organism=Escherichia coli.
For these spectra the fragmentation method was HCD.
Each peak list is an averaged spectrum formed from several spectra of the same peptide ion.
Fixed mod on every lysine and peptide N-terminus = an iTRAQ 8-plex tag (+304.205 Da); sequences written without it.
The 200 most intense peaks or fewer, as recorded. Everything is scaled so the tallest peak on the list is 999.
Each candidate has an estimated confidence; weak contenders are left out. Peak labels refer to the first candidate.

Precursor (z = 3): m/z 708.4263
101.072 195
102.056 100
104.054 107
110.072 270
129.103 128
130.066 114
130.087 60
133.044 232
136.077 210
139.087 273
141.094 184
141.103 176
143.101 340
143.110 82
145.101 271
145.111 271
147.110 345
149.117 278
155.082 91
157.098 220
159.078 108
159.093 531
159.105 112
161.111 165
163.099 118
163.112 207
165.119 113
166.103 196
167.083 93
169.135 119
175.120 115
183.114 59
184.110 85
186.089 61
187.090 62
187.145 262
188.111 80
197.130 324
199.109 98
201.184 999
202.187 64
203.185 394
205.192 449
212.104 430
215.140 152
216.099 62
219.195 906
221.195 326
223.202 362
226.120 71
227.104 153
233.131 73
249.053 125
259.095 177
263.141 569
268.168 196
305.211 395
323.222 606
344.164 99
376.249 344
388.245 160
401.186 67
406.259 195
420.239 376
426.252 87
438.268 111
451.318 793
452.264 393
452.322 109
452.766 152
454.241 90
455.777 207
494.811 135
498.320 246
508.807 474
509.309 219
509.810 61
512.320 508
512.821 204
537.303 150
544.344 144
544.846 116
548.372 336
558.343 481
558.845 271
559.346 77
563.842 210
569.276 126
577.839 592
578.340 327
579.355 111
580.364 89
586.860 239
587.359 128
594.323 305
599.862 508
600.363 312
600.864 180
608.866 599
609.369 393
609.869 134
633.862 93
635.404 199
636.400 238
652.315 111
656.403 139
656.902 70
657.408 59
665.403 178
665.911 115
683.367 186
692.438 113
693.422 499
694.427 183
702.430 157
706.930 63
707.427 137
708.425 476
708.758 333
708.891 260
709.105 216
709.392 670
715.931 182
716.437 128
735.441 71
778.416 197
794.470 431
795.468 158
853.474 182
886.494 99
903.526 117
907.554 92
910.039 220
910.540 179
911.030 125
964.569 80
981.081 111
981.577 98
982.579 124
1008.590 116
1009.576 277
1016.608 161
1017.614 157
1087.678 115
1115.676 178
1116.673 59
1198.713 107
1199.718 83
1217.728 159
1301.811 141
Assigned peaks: 451.318: y1 | 323.222: b3^2 | 608.866: b8^2 | 599.862: b8-H2O^2 | 693.422: y4 | 558.343: b7^2 | 708.425: parent^3 | 508.807: b6^2 | 794.470: y5 | 305.211: tag ion | 609.369: b8^2 M+1 | 452.264: b5^2 | 376.249: b1 | 708.758: parent^3 M+1 | 600.363: b8-H2O^2 M+1 | 558.845: b7^2 M+1 | 636.400: y3 | 509.309: b6^2 M+1 | 709.105: parent^3 M+2 | 101.072: immonium Q | 694.427: y4 M+1 | 715.931: b10^2 | 600.864: b8-H2O^2 M+2 | 665.403: b9^2 | 1115.676: b7 | 1016.608: b6 | 795.468: y5 M+1 | 702.430: parent-H2O^3 | 1017.614: b6 M+1 | 452.766: b5^2 M+1 | 656.403: b9-H2O^2 | 609.869: b8^2 M+2 | 716.437: b10^2 M+1 | 903.526: b5 | 1087.678: a7 | 665.911: b9^2 M+1 | 452.322: y1 M+1 | 1198.713: b8-H2O | 102.056: immonium E | 886.494: b5-NH3 | 907.554: y6 | 1199.718: b8-H2O M+1 | 559.346: b7^2 M+2 | 735.441: b11-H2O^2 | 656.902: b9-H2O^2 M+1 | 216.099: int. TGG | 509.810: b6^2 M+2 | 1116.673: b7 M+1 | 657.408: b9-H2O^2 M+2
Candidate sequences:
1) ALREELVTLTGGQK, 99%
Elemental formula: C79[13C]14H163N25[15N]2O28 | Monoisotopic mass: 2122.2571 Da | Intensity explained: 35% | Backbone bonds with an ion: 10 of 13 | Source protein: Oxygen-insensitive NADPH nitroreductase (nfsA, P17117) | Position in protein: 55-68 | Species: Escherichia coli | Order not fixed by the main ion series: L2-R3, G12-Q13